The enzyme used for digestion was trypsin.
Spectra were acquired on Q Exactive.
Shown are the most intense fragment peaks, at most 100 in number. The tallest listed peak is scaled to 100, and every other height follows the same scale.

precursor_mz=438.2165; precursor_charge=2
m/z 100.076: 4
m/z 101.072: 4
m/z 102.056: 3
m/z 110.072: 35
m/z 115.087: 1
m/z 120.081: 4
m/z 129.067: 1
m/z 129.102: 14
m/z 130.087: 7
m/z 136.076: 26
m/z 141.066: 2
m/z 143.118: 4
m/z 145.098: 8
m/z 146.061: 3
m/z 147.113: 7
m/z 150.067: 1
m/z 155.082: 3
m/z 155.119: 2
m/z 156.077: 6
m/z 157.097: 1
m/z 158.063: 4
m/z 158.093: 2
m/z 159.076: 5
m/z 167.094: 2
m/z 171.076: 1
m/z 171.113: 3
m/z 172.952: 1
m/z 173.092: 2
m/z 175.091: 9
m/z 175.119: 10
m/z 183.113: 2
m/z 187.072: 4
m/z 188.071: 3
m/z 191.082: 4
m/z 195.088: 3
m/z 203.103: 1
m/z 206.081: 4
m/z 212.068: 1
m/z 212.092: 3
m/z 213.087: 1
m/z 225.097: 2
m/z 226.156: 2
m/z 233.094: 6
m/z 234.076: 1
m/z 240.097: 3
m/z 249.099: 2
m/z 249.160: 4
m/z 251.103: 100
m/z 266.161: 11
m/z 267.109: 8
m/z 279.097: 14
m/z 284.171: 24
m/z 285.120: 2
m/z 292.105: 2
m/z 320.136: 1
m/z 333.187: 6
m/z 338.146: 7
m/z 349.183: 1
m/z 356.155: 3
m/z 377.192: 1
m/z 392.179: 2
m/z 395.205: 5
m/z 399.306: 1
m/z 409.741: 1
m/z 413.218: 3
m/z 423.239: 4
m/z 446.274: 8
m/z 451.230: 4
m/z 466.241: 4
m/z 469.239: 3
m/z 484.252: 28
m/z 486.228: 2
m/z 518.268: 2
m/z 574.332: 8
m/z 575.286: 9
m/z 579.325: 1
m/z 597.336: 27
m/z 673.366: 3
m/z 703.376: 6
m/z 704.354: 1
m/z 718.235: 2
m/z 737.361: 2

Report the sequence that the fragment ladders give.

At charge 2+, a precursor m/z of 438.2165 gives a neutral mass of 874.418 Da.

y ladder (C-terminus first), start = water + proton (19.018):
y1 147.113: +128.095 = K
y2 284.171: +137.058 = H
y3 413.218: +129.047 = E
y4 484.252: +71.034 = A
y5 597.336: +113.084 = L/I
MH+ exceeds the last y ion by 278.09, corresponding to a gap, perhaps D + Y, or F + M, or M + M(+15.99)

b series, reading in from the N-terminus, initial value a proton (1.007):
b2 279.097: +278.090 = a gap, perhaps D + Y, or F + M, or M + M(+15.99)
b3 392.179: +113.082 = L/I

Reading, N- to C-terminus: [gap 278.090]LAEHK (unresolved stretches are given as masses). L is written for L/I.

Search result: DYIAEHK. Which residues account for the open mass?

278.090 Da is DY, whose residues add up to 278.090.
The whole peptide comes to 874.418 Da, against 874.418 measured.

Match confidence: 99%
Fragment assignments: a2 251.103 | imm(H) 110.072 | y4 484.252 | y5 597.336 | imm(Y) 136.076 | y2 284.171 | b2 279.097 | y1-H2O 129.102 | y2-H2O 266.161 | internal-EH 267.109 | y1 147.113 | y1-NH3 130.087 | internal-AEH 338.146 | y3-H2O 395.205 | internal-IAEH 451.230 | y4-H2O 466.241 | b6-H2O 2+ 356.155 | imm(E) 102.056 | y3 413.218 | internal-EH-H2O 249.099 | b3 392.179 | y5-H2O 579.325 | internal-AEH-H2O 320.136